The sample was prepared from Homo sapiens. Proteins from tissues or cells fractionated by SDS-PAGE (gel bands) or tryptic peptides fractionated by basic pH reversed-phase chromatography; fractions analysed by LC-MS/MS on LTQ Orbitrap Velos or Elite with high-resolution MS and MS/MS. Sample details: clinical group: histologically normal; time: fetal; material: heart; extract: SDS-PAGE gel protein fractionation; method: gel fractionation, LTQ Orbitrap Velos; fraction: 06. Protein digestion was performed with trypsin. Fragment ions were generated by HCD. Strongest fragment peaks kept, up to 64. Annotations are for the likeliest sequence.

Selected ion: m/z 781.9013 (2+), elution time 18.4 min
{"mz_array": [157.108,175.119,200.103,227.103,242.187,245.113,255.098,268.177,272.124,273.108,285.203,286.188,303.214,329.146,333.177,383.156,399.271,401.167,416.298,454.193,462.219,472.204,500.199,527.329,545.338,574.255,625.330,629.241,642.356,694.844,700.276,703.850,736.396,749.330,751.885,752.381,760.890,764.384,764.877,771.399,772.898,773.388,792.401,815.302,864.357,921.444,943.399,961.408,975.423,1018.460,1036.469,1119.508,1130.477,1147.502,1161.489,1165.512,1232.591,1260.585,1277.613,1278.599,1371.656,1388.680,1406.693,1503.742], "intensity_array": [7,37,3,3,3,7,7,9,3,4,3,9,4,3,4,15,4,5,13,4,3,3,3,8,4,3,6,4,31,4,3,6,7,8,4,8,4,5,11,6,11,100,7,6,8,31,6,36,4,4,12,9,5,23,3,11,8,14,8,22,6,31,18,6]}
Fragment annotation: 157.11 -> y1-H2O | 175.12 -> y1 | 242.19 -> int KL | 268.18 -> b2-NH3 | 285.20 -> b2 | 286.19 -> y2-NH3 | 303.21 -> y2 | 399.27 -> y3-NH3 | 416.30 -> y3 | 527.33 -> b4 | 545.34 -> y4 | 574.26 -> b9++ | 625.33 -> b5-NH3 | 642.36 -> b5 | 694.84 -> b11++ | 703.85 -> y11++ | 771.40 -> b6 | 772.90 -> precursor-H2O++ | 773.39 -> precursor-NH3++ | 792.40 -> y6 | 921.44 -> y7 | 1018.46 -> b8 | 1036.47 -> y8 | 1119.51 -> a9 | 1130.48 -> b9-NH3 | 1147.50 -> b9 | 1165.51 -> y9 | 1232.59 -> a10 | 1260.59 -> b10 | 1278.60 -> y10 | 1371.66 -> b11-NH3 | 1388.68 -> b11 | 1406.69 -> y11
Best match: RKLEDEC[+57.0215]SELKR (confidence 0.99)
PTMs: carbamidomethylation on C7 | Chemical formula: C63H111N21O23S | Calculated monoisotopic mass: 1561.7882 Da | Precursor mass error: -0.1 ppm | Bond coverage: 10 of 11 | From protein: Myosin-7 (MYH7, P12883) | Position in protein: 941-952 | Observed mass: 1561.788 Da | Order not shown by the fragments: C7-S8